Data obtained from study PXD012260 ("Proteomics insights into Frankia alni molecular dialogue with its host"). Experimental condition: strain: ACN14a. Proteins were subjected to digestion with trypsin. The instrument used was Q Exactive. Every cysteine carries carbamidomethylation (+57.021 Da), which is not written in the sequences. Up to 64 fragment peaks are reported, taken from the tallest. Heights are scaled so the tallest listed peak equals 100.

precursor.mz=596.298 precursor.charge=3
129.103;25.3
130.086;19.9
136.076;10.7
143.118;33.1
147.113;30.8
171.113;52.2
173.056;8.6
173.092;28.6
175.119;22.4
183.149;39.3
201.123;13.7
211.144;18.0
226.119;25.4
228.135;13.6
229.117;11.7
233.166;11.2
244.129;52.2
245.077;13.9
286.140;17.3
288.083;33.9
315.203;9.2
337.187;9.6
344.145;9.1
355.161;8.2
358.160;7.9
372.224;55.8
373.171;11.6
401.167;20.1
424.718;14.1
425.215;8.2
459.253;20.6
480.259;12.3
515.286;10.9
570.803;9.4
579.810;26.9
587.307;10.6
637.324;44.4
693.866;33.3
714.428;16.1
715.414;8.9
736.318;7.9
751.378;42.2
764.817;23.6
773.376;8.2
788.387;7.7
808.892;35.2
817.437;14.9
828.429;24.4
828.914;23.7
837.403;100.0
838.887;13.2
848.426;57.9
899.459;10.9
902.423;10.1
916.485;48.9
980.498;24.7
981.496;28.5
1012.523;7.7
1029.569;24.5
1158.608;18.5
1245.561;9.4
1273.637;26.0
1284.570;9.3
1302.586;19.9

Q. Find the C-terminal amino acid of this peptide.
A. K (lysine).

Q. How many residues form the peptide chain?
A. The peptide has 16 residues.

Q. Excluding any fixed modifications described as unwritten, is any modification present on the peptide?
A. None.

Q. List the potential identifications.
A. LGDDLDELSDRVSPQK
Posterior probability: 99%

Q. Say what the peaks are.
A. y1-H2O at 129.103, y1-NH3 at 130.086, a2 at 143.118, y1 at 147.113, b2 at 171.113, int GD at 173.056, int LS at 201.123, int PQ at 226.119, int DL at 229.117, int DE at 245.077, b3 at 286.140, int GDD at 288.083, int DDL at 344.145, int LDE at 358.160, y3 at 372.224, a4 at 373.171, b4 at 401.167, y4 at 459.253, y9++ at 515.286, y10-H2O++ at 570.803, y10++ at 579.810, y11++ at 637.324, y12++ at 693.866, y6 at 714.428, y13++ at 751.378, y14++ at 808.892, y15++ at 837.403, y8-NH3 at 899.459, y8 at 916.485, y9 at 1029.569, y10 at 1158.608, y11 at 1273.637

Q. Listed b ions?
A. b2, b3 and b4.

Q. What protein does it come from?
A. DUF3618 domain-containing protein (FRAAL0499, Q0RTC7), residues 20 to 35.

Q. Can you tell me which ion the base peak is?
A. Assignment for m/z 837.403: y15++, i.e. the last 15 residues (GDDLDELSDRVSPQK), charge 2+.